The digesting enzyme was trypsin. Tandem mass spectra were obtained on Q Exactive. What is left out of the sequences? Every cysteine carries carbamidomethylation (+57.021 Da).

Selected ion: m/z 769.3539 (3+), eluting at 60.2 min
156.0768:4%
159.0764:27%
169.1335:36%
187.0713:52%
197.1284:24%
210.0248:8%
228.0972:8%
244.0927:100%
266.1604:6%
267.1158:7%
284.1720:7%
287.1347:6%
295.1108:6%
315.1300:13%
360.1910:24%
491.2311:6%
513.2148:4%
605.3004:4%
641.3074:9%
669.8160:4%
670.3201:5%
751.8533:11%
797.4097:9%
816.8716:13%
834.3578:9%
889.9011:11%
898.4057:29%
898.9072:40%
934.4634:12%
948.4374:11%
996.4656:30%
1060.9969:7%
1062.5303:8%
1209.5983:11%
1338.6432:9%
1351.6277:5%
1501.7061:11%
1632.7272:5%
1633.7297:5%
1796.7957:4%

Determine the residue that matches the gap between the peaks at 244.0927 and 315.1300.
The two peaks differ by 71.0373; this matches alanine (A), residue mass 71.0371.

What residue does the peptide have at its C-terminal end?
Residue: lysine (K).

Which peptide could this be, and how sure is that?
DAGAPVYMYEFQHRPEMHK
Probability: 99%
Close rivals: none found

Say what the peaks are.
159.0764 is a2+; 169.1335 is internal PV-CO; 187.0713 is b2+; 197.1284 is internal PV; 244.0927 is b3+; 266.1604 is y2-H2O+; 267.1158 is internal YM-CO; 284.1720 is y2+; 287.1347 is a4+; 295.1108 is internal YM; 315.1300 is b4+; 360.1910 is internal PVY; 491.2311 is internal PVYM; 605.3004 is y9++; 641.3074 is y5+; 669.8160 is y10++; 670.3201 is y10++ M+1; 797.4097 is y6+; 816.8716 is y12++; 889.9011 is y13-NH3++; 898.4057 is y13++; 898.9072 is y13++ M+1; 934.4634 is y7+; 996.4656 is y15++; 1062.5303 is y8+; 1209.5983 is y9+; 1338.6432 is y10+; 1501.7061 is y11+; 1632.7272 is y12+; 1633.7297 is y12+ M+1

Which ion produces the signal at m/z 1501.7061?
You are looking at y11+ at m/z 1501.7061, which corresponds to the last 11 residues (YEFQHRPEMHK), charge 1+.

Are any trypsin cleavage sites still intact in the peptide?
None present.